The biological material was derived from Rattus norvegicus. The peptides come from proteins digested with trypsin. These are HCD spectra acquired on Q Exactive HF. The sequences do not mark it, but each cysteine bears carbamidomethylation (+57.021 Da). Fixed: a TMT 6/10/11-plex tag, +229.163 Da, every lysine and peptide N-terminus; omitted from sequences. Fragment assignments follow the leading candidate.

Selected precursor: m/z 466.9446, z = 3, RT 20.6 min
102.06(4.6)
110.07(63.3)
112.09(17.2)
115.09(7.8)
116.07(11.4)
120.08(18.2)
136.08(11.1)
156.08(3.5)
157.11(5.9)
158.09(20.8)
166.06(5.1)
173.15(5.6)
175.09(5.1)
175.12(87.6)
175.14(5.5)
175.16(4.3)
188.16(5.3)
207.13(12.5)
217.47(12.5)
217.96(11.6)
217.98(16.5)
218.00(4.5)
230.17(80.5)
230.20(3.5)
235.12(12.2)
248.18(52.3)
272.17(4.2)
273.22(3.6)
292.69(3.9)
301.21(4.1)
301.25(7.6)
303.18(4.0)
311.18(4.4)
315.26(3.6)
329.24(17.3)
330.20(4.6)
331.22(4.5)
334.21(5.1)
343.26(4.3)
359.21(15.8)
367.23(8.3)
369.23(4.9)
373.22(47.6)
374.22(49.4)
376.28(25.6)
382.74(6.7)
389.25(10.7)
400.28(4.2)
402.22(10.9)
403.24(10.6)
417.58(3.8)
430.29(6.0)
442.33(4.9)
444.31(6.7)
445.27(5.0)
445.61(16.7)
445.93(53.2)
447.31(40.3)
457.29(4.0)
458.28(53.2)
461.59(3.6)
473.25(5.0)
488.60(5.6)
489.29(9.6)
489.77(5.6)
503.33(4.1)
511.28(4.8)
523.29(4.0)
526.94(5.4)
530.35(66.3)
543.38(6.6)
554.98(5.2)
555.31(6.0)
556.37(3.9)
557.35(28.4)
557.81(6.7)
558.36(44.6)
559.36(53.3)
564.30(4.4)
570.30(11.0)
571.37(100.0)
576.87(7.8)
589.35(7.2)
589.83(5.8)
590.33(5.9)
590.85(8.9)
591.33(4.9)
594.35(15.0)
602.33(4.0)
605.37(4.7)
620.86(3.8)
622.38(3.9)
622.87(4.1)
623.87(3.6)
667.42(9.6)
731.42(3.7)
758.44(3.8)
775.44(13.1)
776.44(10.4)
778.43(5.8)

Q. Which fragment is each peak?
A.
376.28 y1 +K
447.31 y2 +A
594.35 y3 +M(+15.99)
731.42 y4 +H
359.21 b1 +E
458.28 b2 +V
571.37 b3 +I
403.24 b5++ +PH
530.35 y3-CH4SO
331.22 a1
543.38 a3
102.06 immonium E
110.07 immonium H
230.17 cleaved tag

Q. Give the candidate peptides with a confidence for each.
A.
- EVIPHM(+15.99)AK (prob. 99%)